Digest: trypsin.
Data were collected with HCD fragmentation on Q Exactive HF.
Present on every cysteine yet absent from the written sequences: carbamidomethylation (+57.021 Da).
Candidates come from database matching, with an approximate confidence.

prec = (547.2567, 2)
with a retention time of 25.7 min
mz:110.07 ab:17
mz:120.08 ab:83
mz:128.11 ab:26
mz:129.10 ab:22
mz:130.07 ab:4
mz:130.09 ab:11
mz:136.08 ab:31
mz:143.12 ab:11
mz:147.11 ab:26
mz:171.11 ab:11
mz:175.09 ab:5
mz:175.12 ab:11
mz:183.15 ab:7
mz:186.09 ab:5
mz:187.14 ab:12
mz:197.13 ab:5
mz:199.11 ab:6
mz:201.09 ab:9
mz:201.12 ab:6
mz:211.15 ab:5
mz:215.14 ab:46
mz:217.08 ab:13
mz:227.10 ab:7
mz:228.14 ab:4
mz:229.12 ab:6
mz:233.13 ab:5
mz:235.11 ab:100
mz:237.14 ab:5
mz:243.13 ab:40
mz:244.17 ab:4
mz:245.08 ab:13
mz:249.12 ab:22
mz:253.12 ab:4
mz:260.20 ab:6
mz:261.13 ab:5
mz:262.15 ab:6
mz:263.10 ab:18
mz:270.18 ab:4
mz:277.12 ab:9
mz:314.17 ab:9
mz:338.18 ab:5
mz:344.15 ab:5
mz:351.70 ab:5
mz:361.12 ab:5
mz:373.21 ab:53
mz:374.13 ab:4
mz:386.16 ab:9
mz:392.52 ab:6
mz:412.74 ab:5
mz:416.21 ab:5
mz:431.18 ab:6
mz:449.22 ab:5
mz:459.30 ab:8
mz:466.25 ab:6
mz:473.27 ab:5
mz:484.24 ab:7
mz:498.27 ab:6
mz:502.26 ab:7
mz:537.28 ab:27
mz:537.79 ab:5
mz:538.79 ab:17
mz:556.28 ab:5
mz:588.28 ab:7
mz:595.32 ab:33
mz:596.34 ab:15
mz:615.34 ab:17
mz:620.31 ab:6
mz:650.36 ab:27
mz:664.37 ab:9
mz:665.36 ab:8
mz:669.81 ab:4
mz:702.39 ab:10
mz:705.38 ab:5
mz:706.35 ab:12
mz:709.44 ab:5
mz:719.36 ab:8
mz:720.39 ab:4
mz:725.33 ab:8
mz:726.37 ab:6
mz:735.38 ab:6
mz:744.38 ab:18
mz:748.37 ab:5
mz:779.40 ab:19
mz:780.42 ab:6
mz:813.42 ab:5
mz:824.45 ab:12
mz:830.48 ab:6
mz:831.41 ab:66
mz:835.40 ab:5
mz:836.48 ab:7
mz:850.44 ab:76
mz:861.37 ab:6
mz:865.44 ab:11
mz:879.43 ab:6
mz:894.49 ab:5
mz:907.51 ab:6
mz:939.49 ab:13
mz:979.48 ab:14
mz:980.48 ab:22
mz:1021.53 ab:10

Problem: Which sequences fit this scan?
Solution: DFSELEPEK
Probability: 99%
Close rivals: none found

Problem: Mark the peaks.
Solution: 120.08 = Imm-F, 129.10 = y1-H2O, 130.09 = y1-NH3, 147.11 = y1, 235.11 = a2, 263.10 = b2, 373.21 = y3, 416.21 = y7++, 484.24 = y4-H2O, 502.26 = y4, 615.34 = y5, 726.37 = y6-H2O, 744.38 = y6, 831.41 = y7
Looks chimeric with: LEAEIAQYR (2+, m/z 546.79): 175.12 = y1, 243.13 = b2, 314.17 = b3, 338.18 = y2, 537.28 = y4, 650.36 = y5, 779.40 = y6, 850.44 = y7, 979.48 = y8